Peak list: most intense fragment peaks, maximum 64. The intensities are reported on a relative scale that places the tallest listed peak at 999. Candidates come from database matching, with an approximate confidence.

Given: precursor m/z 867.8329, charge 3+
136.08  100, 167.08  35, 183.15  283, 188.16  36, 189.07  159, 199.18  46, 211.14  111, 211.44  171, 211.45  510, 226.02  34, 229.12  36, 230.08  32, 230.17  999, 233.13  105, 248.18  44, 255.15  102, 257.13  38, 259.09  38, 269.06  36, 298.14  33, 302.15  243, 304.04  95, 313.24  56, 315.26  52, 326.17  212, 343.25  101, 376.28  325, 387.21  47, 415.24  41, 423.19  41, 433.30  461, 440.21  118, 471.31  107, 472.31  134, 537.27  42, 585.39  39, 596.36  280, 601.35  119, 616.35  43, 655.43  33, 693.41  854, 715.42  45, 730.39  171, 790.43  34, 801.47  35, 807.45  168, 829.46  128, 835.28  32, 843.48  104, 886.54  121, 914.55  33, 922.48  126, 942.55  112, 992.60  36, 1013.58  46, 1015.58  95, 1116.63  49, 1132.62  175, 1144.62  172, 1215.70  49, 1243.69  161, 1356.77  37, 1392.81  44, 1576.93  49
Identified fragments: 376.28 y1 +K(tmt); 433.30 y2 +G; 596.36 y3 +Y; 693.41 y4 +P; 807.45 y5 +N; 922.48 y6 +D; 1132.62 y8 +PL; 189.07 b2 +MG; 302.15 b3 +L; 415.24 b4 +I; 886.54 b6 +NK(tmt); 1015.58 b7 +E; 1144.62 b8 +E; 1243.69 b9 +V; 1356.77 b10 +L; 790.43 y5-NH3; 1116.63 a8; 1215.70 a9; 183.15 internal LP-CO; 211.14 internal LP; 229.12 internal EV; 230.08 internal DN; 259.09 internal EE; 326.17 internal PLD; 440.21 internal PLDN; 472.31 internal NK(tmt); 537.27 internal PLDNP; 585.39 internal INK(tmt); 601.35 internal NK(tmt)E; 616.35 internal K(tmt)EE; 715.42 internal K(tmt)EEV; 730.39 internal NK(tmt)EE; 136.08 Y immonium; 230.17 whole tag
Interpretation: MGLINK(tmt)EEVLLPLDNPYGK(tmt) (very strong, 99%)
Modifications: a TMT 6/10/11-plex tag on K6 and a TMT 6/10/11-plex tag on K19
Share of listed intensity explained: 72%
Cleavages seen: 15 of 18
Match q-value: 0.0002
Source protein: Uricase (Uox, P25688)
Protein's organism: Mus musculus
Measured neutral mass: 2600.477 Da
Order not fixed by the main ion series: M1-G2, N5-K6, P12-L13

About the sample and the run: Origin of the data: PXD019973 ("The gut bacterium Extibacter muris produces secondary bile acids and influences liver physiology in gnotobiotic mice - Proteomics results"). Taxonomy: Mus musculus. The sample: material: liver. Protein digestion was performed with trypsin. Mass spectrometer: Q Exactive HF.